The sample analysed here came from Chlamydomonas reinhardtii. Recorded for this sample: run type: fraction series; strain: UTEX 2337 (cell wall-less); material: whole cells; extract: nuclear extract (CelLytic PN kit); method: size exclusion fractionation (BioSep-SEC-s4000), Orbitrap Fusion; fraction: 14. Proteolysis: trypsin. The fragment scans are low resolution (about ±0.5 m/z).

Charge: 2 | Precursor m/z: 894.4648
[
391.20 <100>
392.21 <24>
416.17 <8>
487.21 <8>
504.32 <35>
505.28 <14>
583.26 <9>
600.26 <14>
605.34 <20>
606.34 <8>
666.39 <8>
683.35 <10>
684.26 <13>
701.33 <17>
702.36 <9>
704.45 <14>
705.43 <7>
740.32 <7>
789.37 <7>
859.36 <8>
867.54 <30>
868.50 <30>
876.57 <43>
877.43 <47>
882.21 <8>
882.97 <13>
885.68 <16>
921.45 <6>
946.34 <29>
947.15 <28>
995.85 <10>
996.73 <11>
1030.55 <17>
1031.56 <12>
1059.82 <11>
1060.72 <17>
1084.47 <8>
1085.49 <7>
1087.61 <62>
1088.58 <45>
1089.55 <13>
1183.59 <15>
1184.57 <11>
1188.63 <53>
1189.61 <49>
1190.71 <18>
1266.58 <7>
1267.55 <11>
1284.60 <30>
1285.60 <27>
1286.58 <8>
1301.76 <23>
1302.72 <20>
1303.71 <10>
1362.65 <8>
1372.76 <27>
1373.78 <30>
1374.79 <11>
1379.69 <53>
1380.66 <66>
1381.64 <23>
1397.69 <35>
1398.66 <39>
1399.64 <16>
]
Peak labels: {"391.20": "y3", "1380.66": "b13-NH3", "1087.61": "y9", "1188.63": "y10", "1379.69": "b13-H2O", "1189.61": "y10 iso1", "1088.58": "y9 iso1", "1397.69": "b13", "504.32": "y4", "867.54": "y7", "1284.60": "b12", "1285.60": "b12 iso1", "1372.76": "y12", "392.21": "y3 iso1", "1301.76": "y11", "1381.64": "b13-NH3 iso1", "605.34": "y5", "1302.72": "y11 iso1", "1030.55": "y8", "701.33": "b7", "885.68": "parent-H2O^2+", "1183.59": "b11", "600.26": "b6", "704.45": "y6", "505.28": "y4 iso1", "684.26": "b7-NH3", "1031.56": "y8 iso1", "1184.57": "b11 iso1", "1267.55": "b12-NH3", "683.35": "b7-H2O", "583.26": "b6-NH3", "702.36": "b7 iso1", "1084.47": "b10", "606.34": "y5 iso1", "487.21": "b5", "416.17": "b4", "1266.58": "b12-H2O", "1085.49": "b10 iso1", "705.43": "y6 iso1", "740.32": "b8-H2O", "921.45": "b9"}
Top candidate: SDNVALTGYYVTIPFK, 99%
PTMs: none
Calculated mass: 1786.9142 Da
Error: +0.5 ppm
Species: Chlamydomonas reinhardtii